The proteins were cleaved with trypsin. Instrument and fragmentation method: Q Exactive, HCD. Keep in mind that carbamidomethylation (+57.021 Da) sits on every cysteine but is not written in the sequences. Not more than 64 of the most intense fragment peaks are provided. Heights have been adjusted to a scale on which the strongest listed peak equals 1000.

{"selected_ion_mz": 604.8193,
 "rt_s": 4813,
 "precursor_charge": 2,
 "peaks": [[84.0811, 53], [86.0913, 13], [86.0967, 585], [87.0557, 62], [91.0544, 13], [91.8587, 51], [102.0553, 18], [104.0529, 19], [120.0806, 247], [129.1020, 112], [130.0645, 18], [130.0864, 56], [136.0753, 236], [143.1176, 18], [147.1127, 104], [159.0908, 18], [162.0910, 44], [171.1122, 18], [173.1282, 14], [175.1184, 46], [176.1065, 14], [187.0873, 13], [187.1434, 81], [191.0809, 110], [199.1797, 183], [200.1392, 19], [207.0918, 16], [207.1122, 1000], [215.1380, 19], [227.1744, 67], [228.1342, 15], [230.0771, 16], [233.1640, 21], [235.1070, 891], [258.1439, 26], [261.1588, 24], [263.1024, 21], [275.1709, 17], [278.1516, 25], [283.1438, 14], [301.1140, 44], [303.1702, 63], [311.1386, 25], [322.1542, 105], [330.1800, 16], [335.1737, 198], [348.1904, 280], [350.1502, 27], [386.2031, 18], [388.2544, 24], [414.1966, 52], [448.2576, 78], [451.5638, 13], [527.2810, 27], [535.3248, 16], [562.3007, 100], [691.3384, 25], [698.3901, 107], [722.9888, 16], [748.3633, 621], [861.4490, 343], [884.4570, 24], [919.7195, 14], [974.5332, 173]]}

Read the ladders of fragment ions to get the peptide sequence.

The precursor at m/z 604.8193, charge 2+, has a neutral mass of 1207.624 Da.

Here is the y series, read from the C-terminus and starting from water plus a proton (19.018):
y1 147.1127: +128.0949 = K
y2 278.1516: +131.0389 = M
y3 335.1737: +57.0221 = G
y4 448.2576: +113.0839 = L/I
y5 562.3007: +114.0431 = N
y6 691.3384: +129.0377 = E
y7 748.3633: +57.0249 = G
y8 861.4490: +113.0857 = L/I
y9 974.5332: +113.0842 = L/I
Remainder from the last y ion to MH+: 234.10 = possibly A + Y, or F + S, or H + P

b-ion ladder, read starting at the N-terminus, from a single proton (1.007):
b2 235.1070: +234.0997 = possibly A + Y, or F + S, or H + P
b3 348.1904: +113.0834 = L/I

Together the steps give [234.0997 Da]LLGENLGMK, with each open stretch written as its mass. Leu and Ile weigh the same, so both are written L.

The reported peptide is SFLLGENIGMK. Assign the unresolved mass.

- SF: calculated 234.100, observed 234.0997
Its calculated mass is 1207.627 Da, and the precursor gives 1207.624.

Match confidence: 99%
Matched peaks: [(147.1127, "y1"), (278.1516, "y2"), (335.1737, "y3"), (448.2576, "y4"), (562.3007, "y5"), (691.3384, "y6"), (748.3633, "y7"), (861.4490, "y8"), (974.5332, "y9"), (235.1070, "b2"), (348.1904, "b3"), (129.1020, "y1-H2O"), (130.0864, "y1-NH3"), (330.1800, "b3-H2O"), (207.1122, "a2"), (143.1176, "internal-LG-CO"), (171.1122, "internal-LG"), (199.1797, "internal-LL-CO"), (200.1392, "internal-NI-CO"), (227.1744, "internal-LL"), (228.1342, "internal-NI"), (233.1640, "internal-FL-CO"), (261.1588, "internal-FL"), (301.1140, "internal-GEN"), (414.1966, "internal-LGEN"), (84.0811, "imm K-NH3"), (86.0967, "imm L/I"), (87.0557, "imm N"), (102.0553, "imm E"), (104.0529, "imm M"), (120.0806, "imm F")]